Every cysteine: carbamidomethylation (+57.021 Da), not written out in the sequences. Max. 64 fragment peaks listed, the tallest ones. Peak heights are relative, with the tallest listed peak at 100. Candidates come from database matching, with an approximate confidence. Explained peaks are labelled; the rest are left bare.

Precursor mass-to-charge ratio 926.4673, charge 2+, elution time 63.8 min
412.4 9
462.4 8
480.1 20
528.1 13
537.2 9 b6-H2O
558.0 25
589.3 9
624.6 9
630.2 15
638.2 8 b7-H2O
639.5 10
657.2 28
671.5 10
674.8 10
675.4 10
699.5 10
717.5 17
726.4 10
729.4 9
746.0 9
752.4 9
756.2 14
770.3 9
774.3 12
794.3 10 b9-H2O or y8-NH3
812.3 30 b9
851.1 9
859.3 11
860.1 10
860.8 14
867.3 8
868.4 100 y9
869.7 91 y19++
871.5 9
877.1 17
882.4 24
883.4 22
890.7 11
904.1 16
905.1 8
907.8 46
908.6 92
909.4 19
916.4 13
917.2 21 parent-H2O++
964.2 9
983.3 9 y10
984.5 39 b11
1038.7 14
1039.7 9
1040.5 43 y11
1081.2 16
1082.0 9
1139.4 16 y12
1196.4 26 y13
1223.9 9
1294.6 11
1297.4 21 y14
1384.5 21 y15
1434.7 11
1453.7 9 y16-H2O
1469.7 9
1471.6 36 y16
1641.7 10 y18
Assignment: IPGISSTGVGDGGNELGMGK[Label:13C(6)]
ID confidence: 0.90
Formula: C70[13C]6H128N22O29S; Calculated monoisotopic mass: 1850.9140 Da; Bond coverage: 10 of 19; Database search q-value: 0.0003; Protein match: D-glutamate cyclase, mitochondrial (Dglucy, Q8BH86); Position in protein: 471-490; Neutral mass: 1850.920 Da; Stretches of unproven order: G3-I4, G12-K20

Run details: The sample was sourced from Mus musculus. Peptides were produced with trypsin as the protease. Acquisition instrument: LTQ Orbitrap. Fragments were measured at unit resolution, so match them within 0.5 m/z.